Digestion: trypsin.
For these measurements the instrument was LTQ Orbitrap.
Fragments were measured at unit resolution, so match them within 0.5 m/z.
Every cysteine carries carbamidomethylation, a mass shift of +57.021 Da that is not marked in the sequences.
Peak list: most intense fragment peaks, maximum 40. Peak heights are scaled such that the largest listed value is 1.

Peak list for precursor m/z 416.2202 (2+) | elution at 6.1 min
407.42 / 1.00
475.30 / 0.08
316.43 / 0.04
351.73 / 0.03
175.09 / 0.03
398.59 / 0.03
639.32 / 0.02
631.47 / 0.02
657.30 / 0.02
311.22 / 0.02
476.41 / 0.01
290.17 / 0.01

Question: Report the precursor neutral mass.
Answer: 830.426 Da, the result of (m/z minus 1.00728) times 2.

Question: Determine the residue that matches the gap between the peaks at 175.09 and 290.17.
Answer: Delta = 115.08; match: aspartate (D) (residue mass 115.03).

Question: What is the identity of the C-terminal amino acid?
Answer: Arginine, i.e. R.

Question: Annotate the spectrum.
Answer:
175.09  y1 +R
290.17  y2 +D
475.30  y4 +GK
631.47  y6 +GV
316.43  y6^2
351.73  y7^2 +A
657.30  b7
639.32  b7-18
407.42  prec-18^2
476.41  y4+i

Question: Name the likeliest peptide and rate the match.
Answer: EAGVGKDR
Chance of being right: 99%
Could also be: n/a

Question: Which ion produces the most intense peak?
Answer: The annotation at m/z 407.42 is prec-18^2, which stands for the whole peptide after loss of water.

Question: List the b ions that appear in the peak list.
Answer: b7.

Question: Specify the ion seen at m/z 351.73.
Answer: m/z 351.73 is identified as y7^2, representing the last 7 residues (AGVGKDR), charge 2+.